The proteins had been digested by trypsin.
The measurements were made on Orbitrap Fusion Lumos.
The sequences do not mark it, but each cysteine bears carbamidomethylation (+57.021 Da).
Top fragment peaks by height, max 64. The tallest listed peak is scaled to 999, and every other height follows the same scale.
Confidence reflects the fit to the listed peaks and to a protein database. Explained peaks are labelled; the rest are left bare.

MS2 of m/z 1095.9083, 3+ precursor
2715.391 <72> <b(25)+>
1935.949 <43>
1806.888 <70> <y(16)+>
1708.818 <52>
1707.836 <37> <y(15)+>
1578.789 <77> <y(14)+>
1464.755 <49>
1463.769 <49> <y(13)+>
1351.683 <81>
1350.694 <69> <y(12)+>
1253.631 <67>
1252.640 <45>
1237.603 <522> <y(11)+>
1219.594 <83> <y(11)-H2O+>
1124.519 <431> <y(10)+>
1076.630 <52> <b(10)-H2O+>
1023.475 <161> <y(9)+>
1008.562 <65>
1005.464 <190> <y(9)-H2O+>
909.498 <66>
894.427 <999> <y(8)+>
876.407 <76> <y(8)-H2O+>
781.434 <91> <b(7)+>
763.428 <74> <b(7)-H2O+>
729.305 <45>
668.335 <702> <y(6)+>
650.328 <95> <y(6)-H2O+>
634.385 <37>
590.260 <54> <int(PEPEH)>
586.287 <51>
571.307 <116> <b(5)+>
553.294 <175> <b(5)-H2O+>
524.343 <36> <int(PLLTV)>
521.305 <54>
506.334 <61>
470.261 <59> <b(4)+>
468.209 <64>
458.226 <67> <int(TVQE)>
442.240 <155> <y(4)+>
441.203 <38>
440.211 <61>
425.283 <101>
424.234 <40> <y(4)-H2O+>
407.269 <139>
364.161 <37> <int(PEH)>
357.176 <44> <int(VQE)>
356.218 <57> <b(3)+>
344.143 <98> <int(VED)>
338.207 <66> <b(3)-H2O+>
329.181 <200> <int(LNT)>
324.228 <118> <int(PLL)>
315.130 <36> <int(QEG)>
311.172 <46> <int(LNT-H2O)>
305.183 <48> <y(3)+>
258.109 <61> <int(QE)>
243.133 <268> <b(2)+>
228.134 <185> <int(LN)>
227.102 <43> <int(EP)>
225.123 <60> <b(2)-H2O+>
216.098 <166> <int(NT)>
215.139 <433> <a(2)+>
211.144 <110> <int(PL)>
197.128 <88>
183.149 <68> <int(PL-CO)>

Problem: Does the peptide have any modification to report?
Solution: No modifications to list.

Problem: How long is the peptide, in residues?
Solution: 30 residues long.

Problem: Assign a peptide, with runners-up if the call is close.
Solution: EILNTPLLTVQEGAVEDLILTEPEPEHTGK - confident, 99%

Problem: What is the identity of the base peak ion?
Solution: m/z 894.427 is labelled y(8)+, which refers to the last 8 residues (PEPEHTGK), charge 1+.

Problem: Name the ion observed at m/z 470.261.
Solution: At m/z 470.261 the ion is b(4)+, which denotes the first 4 residues (EILN), charge 1+.

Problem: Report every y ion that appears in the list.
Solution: y3, y4, y6, y8, y9, y10, y11, y12, y13, y14, y15 and y16.